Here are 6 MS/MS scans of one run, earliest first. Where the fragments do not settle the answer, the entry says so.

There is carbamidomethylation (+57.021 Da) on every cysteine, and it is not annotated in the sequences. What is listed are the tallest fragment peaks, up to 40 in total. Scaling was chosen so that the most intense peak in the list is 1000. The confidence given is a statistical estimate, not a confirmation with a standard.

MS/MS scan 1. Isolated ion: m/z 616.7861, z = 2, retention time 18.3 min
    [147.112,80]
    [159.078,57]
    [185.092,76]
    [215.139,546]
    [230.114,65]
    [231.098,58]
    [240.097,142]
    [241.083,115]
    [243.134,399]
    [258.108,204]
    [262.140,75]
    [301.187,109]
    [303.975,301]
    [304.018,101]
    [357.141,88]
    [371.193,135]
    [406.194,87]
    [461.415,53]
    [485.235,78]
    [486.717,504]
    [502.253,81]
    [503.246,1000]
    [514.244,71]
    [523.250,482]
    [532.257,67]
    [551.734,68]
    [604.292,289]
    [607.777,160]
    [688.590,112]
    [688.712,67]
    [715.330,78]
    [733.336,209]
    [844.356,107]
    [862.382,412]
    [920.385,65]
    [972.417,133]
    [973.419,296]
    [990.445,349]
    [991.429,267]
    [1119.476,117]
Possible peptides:
* LEQEETPGSDK (prob. 0.99)
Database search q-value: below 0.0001
Interpreted peaks:
147.112,y(1)
215.139,a(2)
230.114,EQ-CO internal
231.098,ET internal
240.097,EQ-H2O internal
243.134,b(2)
258.108,EQ internal
262.140,y(2)
357.141,PGSD internal
371.193,b(3)
406.194,y(4)
485.235,y(5)-H2O
486.717,y(9)-H2O^2+
503.246,y(5)
551.734,y(10)-NH3^2+
604.292,y(6)
607.777,precursor-H2O^2+
715.330,y(7)-H2O
733.336,y(7)
862.382,y(8)
973.419,y(9)-NH3
990.445,y(9)
1119.476,y(10)

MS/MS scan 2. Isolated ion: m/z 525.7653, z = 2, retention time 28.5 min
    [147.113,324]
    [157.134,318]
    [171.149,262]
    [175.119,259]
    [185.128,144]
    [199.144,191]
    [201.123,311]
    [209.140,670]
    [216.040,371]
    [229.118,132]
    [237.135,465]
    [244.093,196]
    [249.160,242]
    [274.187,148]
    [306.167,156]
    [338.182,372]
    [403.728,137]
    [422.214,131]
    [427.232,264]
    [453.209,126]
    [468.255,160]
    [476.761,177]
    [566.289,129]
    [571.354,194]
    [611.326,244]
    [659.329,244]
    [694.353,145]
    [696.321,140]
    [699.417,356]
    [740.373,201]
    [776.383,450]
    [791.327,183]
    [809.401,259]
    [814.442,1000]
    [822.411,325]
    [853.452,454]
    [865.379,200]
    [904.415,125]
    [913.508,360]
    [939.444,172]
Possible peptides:
* VEQQLDYR (prob. 0.99)
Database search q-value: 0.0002
Interpreted peaks:
175.119,y(1)
201.123,a(2)
229.118,b(2)
338.182,y(2)
453.209,y(3)
566.289,y(4)
694.353,y(5)
696.321,b(6)-NH3
822.411,y(6)
Probably mixed in: HVDQPLSVR, 2+, precursor 525.79. Ions: b(2) 237.135, y(2) 274.187, y(5) 571.354, y(6) 699.417, y(7) 814.442, y(8) 913.508

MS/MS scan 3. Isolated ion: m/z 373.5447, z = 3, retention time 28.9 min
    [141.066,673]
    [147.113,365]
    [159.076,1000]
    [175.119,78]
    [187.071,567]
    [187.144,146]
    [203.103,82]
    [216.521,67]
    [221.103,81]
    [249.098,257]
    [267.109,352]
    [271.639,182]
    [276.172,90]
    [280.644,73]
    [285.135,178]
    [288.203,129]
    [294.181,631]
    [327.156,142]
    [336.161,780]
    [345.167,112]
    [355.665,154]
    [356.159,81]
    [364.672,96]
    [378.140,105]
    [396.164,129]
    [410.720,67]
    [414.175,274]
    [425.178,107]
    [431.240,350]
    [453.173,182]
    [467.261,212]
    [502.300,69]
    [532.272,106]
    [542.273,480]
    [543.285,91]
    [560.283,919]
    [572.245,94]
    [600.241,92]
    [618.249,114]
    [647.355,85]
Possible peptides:
* TEISHYLKK (prob. 0.60)
Interpreted peaks:
147.113,y(1)
203.103,a(2)

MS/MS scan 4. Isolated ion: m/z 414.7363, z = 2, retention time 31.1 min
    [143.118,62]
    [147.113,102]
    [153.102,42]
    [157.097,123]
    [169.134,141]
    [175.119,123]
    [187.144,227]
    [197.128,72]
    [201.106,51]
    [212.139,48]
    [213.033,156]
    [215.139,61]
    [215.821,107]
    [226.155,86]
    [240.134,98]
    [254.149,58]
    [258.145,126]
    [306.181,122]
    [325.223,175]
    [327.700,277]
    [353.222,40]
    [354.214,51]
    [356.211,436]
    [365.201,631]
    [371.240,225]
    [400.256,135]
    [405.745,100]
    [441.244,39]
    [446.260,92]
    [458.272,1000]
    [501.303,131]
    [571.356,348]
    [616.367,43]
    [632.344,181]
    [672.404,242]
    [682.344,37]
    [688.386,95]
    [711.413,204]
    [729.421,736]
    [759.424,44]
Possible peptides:
* VPMTGPVK (prob. 0.60)
* VPMTPGVK (prob. 0.35)
Interpreted peaks under the best match:
147.113,y(1)
169.134,a(2)
197.128,b(2)
325.223,y(3)-H2O
365.201,y(7)^2+
400.256,y(4)
501.303,y(5)
632.344,y(6)
Probably mixed in: VGTISPVR, 2+, precursor 414.75. Ions: b(2) 157.097, y(1) 175.119, b(3) 258.145, y(3) 371.240, y(4) 458.272, y(5) 571.356, y(6) 672.404, y(7) 729.421

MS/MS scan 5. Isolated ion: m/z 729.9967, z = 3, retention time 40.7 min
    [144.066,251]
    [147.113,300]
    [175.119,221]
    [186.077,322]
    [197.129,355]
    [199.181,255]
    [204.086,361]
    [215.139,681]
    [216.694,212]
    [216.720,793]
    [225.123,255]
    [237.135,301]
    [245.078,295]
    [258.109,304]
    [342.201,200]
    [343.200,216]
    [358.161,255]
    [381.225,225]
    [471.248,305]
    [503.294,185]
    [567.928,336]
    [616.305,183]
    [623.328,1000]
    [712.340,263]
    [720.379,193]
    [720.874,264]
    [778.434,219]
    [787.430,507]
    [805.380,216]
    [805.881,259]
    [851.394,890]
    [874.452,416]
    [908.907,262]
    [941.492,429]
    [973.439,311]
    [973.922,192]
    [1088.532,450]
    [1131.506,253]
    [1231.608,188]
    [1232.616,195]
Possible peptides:
* EIEDPTDEKPDDWDERAK (prob. 0.90)
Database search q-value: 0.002
Interpreted peaks:
147.113,y(1)
215.139,a(2)
225.123,b(2)-H2O
358.161,IED internal
503.294,y(4)
851.394,y(14)^2+
908.907,y(15)^2+
973.439,y(16)^2+
1131.506,y(9)

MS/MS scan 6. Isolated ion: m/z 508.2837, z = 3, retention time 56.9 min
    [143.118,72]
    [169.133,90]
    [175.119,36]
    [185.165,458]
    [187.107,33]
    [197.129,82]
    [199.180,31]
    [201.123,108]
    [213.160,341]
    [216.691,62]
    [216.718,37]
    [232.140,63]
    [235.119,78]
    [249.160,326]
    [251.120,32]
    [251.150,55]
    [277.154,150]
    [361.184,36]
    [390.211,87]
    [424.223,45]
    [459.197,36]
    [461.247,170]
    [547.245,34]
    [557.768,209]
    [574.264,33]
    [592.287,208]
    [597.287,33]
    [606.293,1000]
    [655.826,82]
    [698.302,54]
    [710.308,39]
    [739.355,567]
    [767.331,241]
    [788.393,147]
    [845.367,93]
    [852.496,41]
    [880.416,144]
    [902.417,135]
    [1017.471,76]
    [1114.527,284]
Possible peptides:
* HTGYVIELQHVVK (prob. 0.60)
Interpreted peaks:
459.197,b(4)
852.496,y(7)
Probably mixed in: IVVPPHLGYGEEGR, 3+, precursor 508.27. Ions: y(1) 175.119, b(2) 213.160, y(2) 232.140, y(3) 361.184, y(5) 547.245, y(6) 710.308, y(7) 767.331, y(8) 880.416, y(9) 1017.471, y(10) 1114.527

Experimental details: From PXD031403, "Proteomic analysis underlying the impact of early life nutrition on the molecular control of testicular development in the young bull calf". The sample material stems from Bos taurus. Conditions of this sample: material: testes parenchyma. Enzyme used for proteolysis: trypsin. Precursors were fragmented using HCD; instrument: Q Exactive.